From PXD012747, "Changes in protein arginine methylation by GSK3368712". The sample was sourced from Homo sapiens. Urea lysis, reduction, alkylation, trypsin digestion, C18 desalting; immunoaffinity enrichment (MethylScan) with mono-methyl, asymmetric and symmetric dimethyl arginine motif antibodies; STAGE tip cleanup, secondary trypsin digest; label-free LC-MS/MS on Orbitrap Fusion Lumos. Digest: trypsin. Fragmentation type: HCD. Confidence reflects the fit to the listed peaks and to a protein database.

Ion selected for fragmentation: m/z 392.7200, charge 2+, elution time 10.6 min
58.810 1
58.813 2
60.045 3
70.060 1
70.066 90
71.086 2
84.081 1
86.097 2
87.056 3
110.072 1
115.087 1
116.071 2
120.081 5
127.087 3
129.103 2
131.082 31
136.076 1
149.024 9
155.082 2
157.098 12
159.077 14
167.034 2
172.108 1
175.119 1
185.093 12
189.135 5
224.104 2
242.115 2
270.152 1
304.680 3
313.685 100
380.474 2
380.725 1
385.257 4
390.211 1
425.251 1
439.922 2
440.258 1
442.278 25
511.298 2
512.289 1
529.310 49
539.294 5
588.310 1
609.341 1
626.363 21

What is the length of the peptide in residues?
It contains 8 residues.

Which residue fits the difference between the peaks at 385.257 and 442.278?
The residue mass of glycine (G) is 57.021, which matches the gap of 57.021.

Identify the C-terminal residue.
R = arginine.

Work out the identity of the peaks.
y1 (189.135), y3 (385.257), y4 (442.278), y5 (529.310), y6 (626.363), y6 2+ (313.685), b2 (159.077), y1-NH3 (172.108), y4-NH3 (425.251), y5-H2O (511.298), y5-NH3 (512.289), y6-NH3 (609.341), y6-H2O 2+ (304.680), a1 (60.045), a2 (131.082), GP-CO internal (127.087), GP internal (155.082), PS-CO internal (157.098), PS internal (185.093), PSG-H2O internal (224.104), PSG internal (242.115), immonium P (70.066)

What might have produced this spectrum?
SAPSGPVR(me)
Match confidence: 0.98
Other candidates: n/a

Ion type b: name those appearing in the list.
b2.

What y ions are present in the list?
y1, y3, y4, y5 and y6.

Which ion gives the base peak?
The signal at m/z 313.685 corresponds to y6 2+, namely the last 6 residues (PSGPVR), charge 2+.